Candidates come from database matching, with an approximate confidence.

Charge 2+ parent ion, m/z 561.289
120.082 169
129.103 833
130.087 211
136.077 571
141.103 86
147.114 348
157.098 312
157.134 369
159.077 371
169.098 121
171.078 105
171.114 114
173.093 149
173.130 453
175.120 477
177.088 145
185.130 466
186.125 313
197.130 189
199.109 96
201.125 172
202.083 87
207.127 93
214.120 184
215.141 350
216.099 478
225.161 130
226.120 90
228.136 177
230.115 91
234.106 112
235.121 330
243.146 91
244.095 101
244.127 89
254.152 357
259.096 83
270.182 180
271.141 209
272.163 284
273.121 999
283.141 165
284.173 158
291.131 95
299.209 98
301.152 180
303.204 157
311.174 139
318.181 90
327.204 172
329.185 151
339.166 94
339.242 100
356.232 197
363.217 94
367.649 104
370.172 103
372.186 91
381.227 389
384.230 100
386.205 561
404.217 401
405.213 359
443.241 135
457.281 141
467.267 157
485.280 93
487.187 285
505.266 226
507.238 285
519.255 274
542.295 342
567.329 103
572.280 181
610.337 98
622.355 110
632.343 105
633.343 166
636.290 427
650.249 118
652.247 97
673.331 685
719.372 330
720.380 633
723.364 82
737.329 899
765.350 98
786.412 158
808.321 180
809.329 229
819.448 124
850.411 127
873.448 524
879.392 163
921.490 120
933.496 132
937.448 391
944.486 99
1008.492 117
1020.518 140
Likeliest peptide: LASITEAM(ox)NR (99%)
Modified residues: oxidation on M8
Elemental formula: C45H80N14O17S
Calculated mass: 1120.5547 Da
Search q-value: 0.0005
Neutral mass: 1120.563 Da
Labelled peaks:
175.12	y1 +R
507.24	y4 +AM(ox)N
737.33	y6 +TE
850.41	y7 +I
937.45	y8 +S
1008.49	y9 +A
185.13	b2 +LA
272.16	b3 +S
443.24	y4-CH4SO
572.28	y5-CH4SO
673.33	y6-CH4SO
786.41	y7-CH4SO
873.45	y8-CH4SO
944.49	y9-CH4SO
254.15	b3-H2O
157.13	a2

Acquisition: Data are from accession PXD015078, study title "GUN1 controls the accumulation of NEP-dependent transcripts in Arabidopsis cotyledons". Source species: Arabidopsis thaliana. Sample conditions: strain: Col-0; genotype: wild type; material: seedlings (cotyledons); treatment: lincomycin; time: 6 days after sowing; extract: soluble protein fraction. The proteins had been digested by trypsin. Spectra from Q Exactive.